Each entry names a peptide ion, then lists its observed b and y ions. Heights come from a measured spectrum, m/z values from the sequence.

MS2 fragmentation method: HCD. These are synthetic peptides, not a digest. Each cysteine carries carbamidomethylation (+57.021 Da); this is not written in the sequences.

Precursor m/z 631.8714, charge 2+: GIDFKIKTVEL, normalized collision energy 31
132.102 55 y1
171.113 50 b2
261.145 32 y2
286.140 100 b3
360.213 9 y3
415.771 5 y7²⁺
433.208 23 b4
452.269 9 b8²⁺
461.261 9 y4
489.305 50 y8²⁺
501.803 18 b9²⁺
546.819 32 y9²⁺
561.303 41 b5
566.324 73 b10²⁺
589.356 55 y5
603.361 14 y10²⁺
674.387 55 b6
702.440 59 y6
802.482 23 b7
830.535 36 y7
903.530 23 b8
977.603 23 y8
1002.598 45 b9
1092.630 9 y9
1131.641 23 b10

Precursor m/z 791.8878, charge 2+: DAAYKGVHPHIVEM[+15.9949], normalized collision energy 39
166.053 39 y1
187.071 100 b2
258.108 89 b3
295.096 15 y2
394.164 7 y3
421.172 7 b4
421.711 8 b8²⁺
470.238 2 b9²⁺
507.248 5 y4
538.767 37 b10²⁺
549.267 2 b5
581.805 9 y10²⁺
595.309 11 b11²⁺
606.288 16 b6
644.307 8 y5
644.844 5 b12²⁺
705.357 13 b7
709.365 2 b13²⁺
741.360 19 y6
842.416 46 b8
878.419 3 y7
939.468 6 b9
1034.509 8 y9
1076.527 6 b10
1162.604 5 y10
1189.611 5 b11
1288.680 2 b12

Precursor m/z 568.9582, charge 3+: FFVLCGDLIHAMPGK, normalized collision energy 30
147.113 10 y1
204.134 8 y2
295.144 100 b2
301.187 98 y3
320.665 5 y6²⁺
394.213 24 b3
432.228 19 y4
491.263 1 y9²⁺
503.265 15 y5
519.774 13 y10²⁺
599.789 82 y11²⁺
640.324 31 y6
656.331 59 y12²⁺
705.865 28 y13²⁺
753.408 14 y7
779.399 5 y14²⁺
866.492 8 y8
981.519 7 y9
1038.540 31 y10
1198.571 23 y11
1311.655 3 y12

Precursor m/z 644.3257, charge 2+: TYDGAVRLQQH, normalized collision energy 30
156.077 97 y1
265.118 33 b2
284.135 12 y2
380.145 17 b3
412.194 4 y3
426.246 3 y7²⁺
437.167 6 b4
454.757 64 y8²⁺
508.204 5 b5
512.270 49 y9²⁺
525.278 8 y4
593.802 37 y10²⁺
681.379 21 y5
763.373 13 b7
780.448 24 y6
851.485 7 y7
876.457 10 b8
908.506 37 y8
1004.516 31 b9
1023.533 100 y9
1132.575 69 b10

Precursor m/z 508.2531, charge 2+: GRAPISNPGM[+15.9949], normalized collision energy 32
166.053 36 y1
214.130 4 b2
223.075 26 y2
285.167 4 b3
320.127 84 y3
348.693 1 b7²⁺
382.220 1 b4
397.219 2 b8²⁺
434.170 2 y4
495.304 12 b5
582.336 10 b6
696.379 100 b7
850.453 19 b9

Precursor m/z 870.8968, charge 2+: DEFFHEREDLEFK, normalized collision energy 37
147.113 89 y1
245.077 75 b2
294.181 100 y2
392.145 15 b3
481.212 9 b7²⁺
536.308 16 y4
603.247 60 b9²⁺
724.310 38 b11²⁺
748.862 12 y11²⁺
936.479 15 y7
961.416 16 b7
1065.521 13 y8
1202.580 34 y9
1205.486 62 b9
1318.570 11 b10
1349.648 12 y10
1447.612 35 b11

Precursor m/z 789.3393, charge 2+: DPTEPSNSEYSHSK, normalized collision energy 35
147.113 2 y1
213.087 25 b2
234.145 10 y2
314.135 40 b3
371.204 14 y3
443.177 16 b4
458.236 18 y4
568.254 25 y10²⁺
621.299 13 y5
632.776 1 y11²⁺
731.826 6 y13²⁺
750.342 6 y6
837.374 10 y7
951.417 7 y8
1038.449 12 y9
1135.501 100 y10
1264.544 6 y11
1365.592 4 y12

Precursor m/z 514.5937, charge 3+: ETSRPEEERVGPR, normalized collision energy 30
175.119 7 y1
272.172 5 y2
292.685 12 y5²⁺
329.193 7 y3
357.206 100 y6²⁺
421.728 20 y7²⁺
428.262 7 y4
474.231 8 b4
534.775 32 y9²⁺
557.760 6 b9²⁺
684.331 3 b12²⁺
700.326 11 b6
829.369 42 b7

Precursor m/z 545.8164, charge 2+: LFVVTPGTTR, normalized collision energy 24
175.119 1 y1
261.160 100 b2
266.148 2 y5²⁺
316.672 6 y6²⁺
360.228 49 b3
415.740 10 y8²⁺
434.236 2 y4
459.297 11 b4
489.274 6 y9²⁺
531.289 70 y5
560.344 8 b5
632.336 76 y6
731.405 86 y7
830.473 89 y8
977.541 5 y9

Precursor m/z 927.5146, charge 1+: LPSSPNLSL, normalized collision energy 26
211.144 5 b2
298.176 2 b3
332.218 1 y3
385.208 11 b4
446.261 2 y4
482.261 2 b5
543.314 100 y5
596.304 32 b6
630.346 21 y6
709.388 51 b7
717.378 4 y7
796.420 27 b8
814.430 38 y8

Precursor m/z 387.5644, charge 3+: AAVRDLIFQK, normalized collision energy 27
143.081 26 b2
147.113 26 y1
211.624 4 y3²⁺
268.166 2 y4²⁺
275.171 16 y2
313.685 3 b6²⁺
398.251 2 b4
422.240 60 y3
460.272 10 y7²⁺
509.806 100 y8²⁺
513.278 29 b5
535.324 16 y4
545.324 81 y9²⁺
626.362 57 b6
648.408 2 y5
739.446 8 b7
763.435 3 y6

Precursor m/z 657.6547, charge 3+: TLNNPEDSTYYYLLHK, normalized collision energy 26
147.113 4 y1
215.139 21 b2
284.172 7 y2
329.182 4 b3
397.256 5 y3
418.737 2 y6²⁺
443.225 8 b4
500.269 2 y7²⁺
510.340 6 y4
550.792 1 y8²⁺
594.308 2 y9²⁺
651.822 4 y10²⁺
669.320 1 b6
673.403 10 y5
716.343 4 y11²⁺
764.870 100 y12²⁺
784.347 2 b7
821.891 18 y13²⁺
836.466 16 y6
878.912 39 y14²⁺
999.530 10 y7
1100.578 4 y8
1187.609 5 y9
1302.636 7 y10
1528.732 4 y12